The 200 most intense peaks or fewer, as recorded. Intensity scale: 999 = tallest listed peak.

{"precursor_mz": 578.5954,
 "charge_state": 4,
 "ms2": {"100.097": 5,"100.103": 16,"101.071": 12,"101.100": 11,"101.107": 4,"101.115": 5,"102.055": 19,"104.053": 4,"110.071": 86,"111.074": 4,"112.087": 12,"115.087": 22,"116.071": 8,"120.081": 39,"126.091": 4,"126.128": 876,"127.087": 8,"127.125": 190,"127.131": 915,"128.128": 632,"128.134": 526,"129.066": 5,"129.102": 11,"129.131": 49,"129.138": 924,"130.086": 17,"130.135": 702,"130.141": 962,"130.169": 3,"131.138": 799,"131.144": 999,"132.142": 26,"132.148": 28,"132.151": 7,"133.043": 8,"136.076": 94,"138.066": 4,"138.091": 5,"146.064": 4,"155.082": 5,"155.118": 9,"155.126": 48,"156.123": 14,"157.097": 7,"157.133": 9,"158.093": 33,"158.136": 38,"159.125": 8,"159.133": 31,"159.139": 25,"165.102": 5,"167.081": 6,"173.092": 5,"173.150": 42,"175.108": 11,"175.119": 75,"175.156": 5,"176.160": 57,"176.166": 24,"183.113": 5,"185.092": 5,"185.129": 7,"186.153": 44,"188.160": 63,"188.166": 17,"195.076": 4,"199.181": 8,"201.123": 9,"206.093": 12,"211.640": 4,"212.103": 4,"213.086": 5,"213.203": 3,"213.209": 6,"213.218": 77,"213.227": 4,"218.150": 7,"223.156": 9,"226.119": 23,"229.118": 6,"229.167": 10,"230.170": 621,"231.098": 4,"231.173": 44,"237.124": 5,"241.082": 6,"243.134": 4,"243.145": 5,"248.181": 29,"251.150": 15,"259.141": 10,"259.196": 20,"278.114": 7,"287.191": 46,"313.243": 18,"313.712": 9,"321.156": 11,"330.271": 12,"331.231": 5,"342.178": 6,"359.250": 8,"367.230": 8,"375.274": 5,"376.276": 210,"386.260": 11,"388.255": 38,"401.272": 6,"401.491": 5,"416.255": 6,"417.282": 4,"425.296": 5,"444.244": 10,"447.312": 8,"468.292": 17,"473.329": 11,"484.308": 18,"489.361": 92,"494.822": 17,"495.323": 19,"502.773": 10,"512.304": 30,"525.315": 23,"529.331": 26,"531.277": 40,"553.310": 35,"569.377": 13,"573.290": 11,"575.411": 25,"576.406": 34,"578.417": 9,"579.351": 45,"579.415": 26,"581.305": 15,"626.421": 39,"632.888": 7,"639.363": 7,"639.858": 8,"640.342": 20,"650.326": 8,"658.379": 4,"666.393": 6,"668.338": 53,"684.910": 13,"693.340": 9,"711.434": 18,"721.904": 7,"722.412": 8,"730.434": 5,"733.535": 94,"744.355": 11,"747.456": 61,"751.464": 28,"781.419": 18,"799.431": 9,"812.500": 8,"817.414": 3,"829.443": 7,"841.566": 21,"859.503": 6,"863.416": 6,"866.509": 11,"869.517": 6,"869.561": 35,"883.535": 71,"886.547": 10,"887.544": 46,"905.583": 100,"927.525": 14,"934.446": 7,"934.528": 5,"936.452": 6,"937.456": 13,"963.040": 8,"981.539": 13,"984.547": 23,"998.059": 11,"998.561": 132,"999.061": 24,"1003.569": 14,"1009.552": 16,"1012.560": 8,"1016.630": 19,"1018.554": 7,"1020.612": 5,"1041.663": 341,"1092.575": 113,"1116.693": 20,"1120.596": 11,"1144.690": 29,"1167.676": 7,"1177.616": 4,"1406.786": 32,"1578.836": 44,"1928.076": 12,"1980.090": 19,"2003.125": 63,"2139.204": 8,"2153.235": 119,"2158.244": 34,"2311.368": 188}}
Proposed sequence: (tmt)-GPQK(tmt)FQFDGDK(tmt)K(tmt)
Confidence: near certain, 99%
Modified residues: a TMT 6/10/11-plex tag on the N-terminus, a TMT 6/10/11-plex tag on K4, a TMT 6/10/11-plex tag on K11 and a TMT 6/10/11-plex tag on K12
Elemental formula: C95[13C]16H175N21[15N]4O27
Matched intensity: 73%
Bond coverage: 9 of 11
From protein: 6-phosphogluconate dehydrogenase, decarboxylating (PGD, P52209)
Position in protein: 306-317
Protein's organism: Homo sapiens
Measured neutral mass: 2310.352 Da
Stretches of unproven order: P2-Q3, G9-D10
Assigned peaks: 376.276 is y1, 733.535 is y2, 905.583 is y4, 1020.612 is y5, 1167.676 is y6, 721.904 is y8²⁺, 287.191 is b1, 512.304 is b3, 869.561 is b4, 1016.630 is b5, 1144.690 is b6, 1406.786 is b8, 1578.836 is b10, 359.250 is y1-NH3, 639.363 is y7-H2O²⁺, 639.858 is y7-NH3²⁺, 259.196 is a1, 484.308 is a3, 841.566 is a4, 1116.693 is a6, 2311.368 is parent, 101.071 is immonium Q, 120.081 is immonium F, 230.170 is intact tag, 126.128 is reporter ion, 127.125 is reporter ion, 127.131 is reporter ion, 128.128 is reporter ion, 128.134 is reporter ion, 129.131 is reporter ion, 129.138 is reporter ion, 130.135 is reporter ion, 130.141 is reporter ion, 131.138 is reporter ion, 131.144 is reporter ion, 132.142 is reporter ion+i, 132.148 is reporter ion+i, 231.173 is intact tag+i, 722.412 is y8²⁺+i

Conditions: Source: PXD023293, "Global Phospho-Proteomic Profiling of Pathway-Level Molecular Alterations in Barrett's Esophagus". Organism: Homo sapiens. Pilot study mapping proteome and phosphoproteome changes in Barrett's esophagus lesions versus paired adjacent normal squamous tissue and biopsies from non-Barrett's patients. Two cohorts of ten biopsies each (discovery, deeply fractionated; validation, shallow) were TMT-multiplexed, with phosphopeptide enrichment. Cleavage enzyme: trypsin. Tandem mass spectra were obtained on Q Exactive HF-X. Fragment m/z values are singly charged equivalents where a charge could be assigned, and as recorded otherwise.